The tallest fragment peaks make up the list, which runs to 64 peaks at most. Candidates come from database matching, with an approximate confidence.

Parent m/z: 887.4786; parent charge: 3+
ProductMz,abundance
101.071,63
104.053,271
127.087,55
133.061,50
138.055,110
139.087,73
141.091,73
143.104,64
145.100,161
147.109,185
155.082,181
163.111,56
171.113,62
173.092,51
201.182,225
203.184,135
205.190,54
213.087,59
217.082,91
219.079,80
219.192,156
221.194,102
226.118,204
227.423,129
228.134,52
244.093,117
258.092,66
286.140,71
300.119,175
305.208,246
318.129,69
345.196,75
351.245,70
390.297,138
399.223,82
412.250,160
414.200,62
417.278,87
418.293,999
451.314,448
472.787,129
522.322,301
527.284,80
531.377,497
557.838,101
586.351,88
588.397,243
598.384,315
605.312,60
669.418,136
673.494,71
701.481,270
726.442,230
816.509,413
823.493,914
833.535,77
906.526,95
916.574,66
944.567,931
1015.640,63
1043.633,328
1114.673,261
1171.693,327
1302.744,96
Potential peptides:
#1 (itraq8)-IIGLDQVAGMSETAM(ox)PGAFK(itraq8): 80%
#2 (itraq8)-IIGLDQVAGM(ox)SETAMPGAFK(itraq8): 20%
Too few site-determining ions to place the modification firmly.
Precursor neutral mass: 2659.414 Da
Fragment assignments, assuming the first: 451.314 (y1) | 598.384 (y2) | 669.418 (y3) | 726.442 (y4) | 823.493 (y5) | 412.250 (y5^2) | 418.293 (b1) | 531.377 (b2) | 588.397 (b3) | 701.481 (b4) | 816.509 (b5) | 944.567 (b6) | 1043.633 (b7) | 1114.673 (b8) | 1171.693 (b9) | 1302.744 (b10) | 906.526 (y6-64) | 390.297 (a1) | 916.574 (a6) | 1015.640 (a7) | 127.087 (internal-PG-28) | 155.082 (internal-PG) | 171.113 (internal-IG) | 173.092 (internal-TA) | 217.082 (internal-SE) | 219.079 (internal-MS) | 226.118 (internal-PGA) | 228.134 (internal-QV) | 244.093 (internal-DQ) | 286.140 (internal-GLD) | 300.119 (internal-SET-18) | 318.129 (internal-SET) | 399.223 (internal-IGLD) | 101.071 (imm Q) | 104.053 (imm M) | 305.208 (tag ion)

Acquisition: Organism: Capra hircus. Recorded for this sample: strain: Anhui white goat; material: ovary; itraq mix: prepubertal and pubertal ovaries. The proteins had been digested by trypsin. Spectra were acquired on Q Exactive HF.